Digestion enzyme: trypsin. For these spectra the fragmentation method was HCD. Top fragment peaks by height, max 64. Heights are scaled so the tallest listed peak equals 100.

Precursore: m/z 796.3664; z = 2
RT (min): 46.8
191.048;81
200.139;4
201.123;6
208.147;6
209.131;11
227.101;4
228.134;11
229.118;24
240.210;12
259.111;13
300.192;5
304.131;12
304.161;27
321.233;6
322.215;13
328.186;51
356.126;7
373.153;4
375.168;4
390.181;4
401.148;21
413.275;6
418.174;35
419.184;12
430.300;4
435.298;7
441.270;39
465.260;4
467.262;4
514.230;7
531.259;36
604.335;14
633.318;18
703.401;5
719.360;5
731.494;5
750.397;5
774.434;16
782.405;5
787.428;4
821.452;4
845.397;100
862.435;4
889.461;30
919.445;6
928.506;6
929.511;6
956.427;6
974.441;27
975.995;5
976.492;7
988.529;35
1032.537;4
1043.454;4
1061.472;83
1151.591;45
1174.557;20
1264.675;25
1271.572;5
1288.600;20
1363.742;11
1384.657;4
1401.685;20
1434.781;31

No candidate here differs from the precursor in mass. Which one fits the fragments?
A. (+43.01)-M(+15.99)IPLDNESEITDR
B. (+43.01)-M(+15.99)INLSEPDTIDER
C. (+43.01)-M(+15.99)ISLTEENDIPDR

(B)
The counts of b and y ions that match are 5 for A, 13 for B and 4 for C.

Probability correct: 0.99
Peaks accounted for: b1 (191.048) | int. IN-CO (200.139) | int. LS (201.123) | int. EP (227.101) | int. IN (228.134) | int. ID (229.118) | b2 (304.131) | y2 (304.161) | a3 (390.181) | b3-NH3 (401.148) | b3 (418.174) | y3 (419.184) | b4-CH4SO (467.262) | b4-NH3 (514.230) | b4 (531.259) | y5 (633.318) | y7 (845.397) | y8-H2O (956.427) | y8 (974.441) | y9 (1061.472) | y10 (1174.557) | y11-NH3 (1271.572) | y11 (1288.600) | y12-NH3 (1384.657) | y12 (1401.685)